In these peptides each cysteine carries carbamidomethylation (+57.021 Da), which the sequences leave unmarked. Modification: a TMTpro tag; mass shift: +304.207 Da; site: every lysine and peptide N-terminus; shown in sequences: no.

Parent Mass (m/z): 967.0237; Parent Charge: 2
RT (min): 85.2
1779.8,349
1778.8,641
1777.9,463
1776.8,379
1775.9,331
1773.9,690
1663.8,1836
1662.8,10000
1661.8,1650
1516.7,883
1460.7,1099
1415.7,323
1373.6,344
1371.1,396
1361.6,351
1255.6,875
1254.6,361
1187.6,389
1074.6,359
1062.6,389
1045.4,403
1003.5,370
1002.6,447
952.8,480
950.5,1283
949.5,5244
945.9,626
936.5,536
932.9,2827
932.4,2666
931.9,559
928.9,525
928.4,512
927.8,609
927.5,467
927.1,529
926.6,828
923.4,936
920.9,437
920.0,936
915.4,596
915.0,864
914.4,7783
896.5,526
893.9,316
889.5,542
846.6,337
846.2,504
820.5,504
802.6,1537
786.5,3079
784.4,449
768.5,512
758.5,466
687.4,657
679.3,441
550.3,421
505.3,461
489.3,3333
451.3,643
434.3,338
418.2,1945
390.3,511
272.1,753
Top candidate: LTCPIIALTGDSDPR
Confidence: very likely, 90%
PTMs: only the fixed ones; Precursor mass error: +0.9 ppm; Share of listed intensity explained: 20%; Backbone bonds with an ion: 5 of 14; Protein: Thioesterase in siderophore biosynthesis gene cluster (KY5_5449c, A0A291QG15); Protein positions: 187-201; Taxon: Streptomyces formicae; Precursor neutral mass: 1932.033 Da
Interpreted peaks: 272.1 = y2, 1254.6 = y12, 418.2 = b1, 679.3 = b3, 889.5 = b5, 1002.6 = b6, 1661.8 = b13, 914.4 = y9-NH3, 390.3 = a1

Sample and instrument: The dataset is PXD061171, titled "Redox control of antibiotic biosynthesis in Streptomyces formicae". Derived from Streptomyces formicae. The sample was digested using trypsin. Spectra were acquired by CID fragmentation; the instrument was Orbitrap Eclipse. Expect fragment mass errors of up to 0.5 m/z.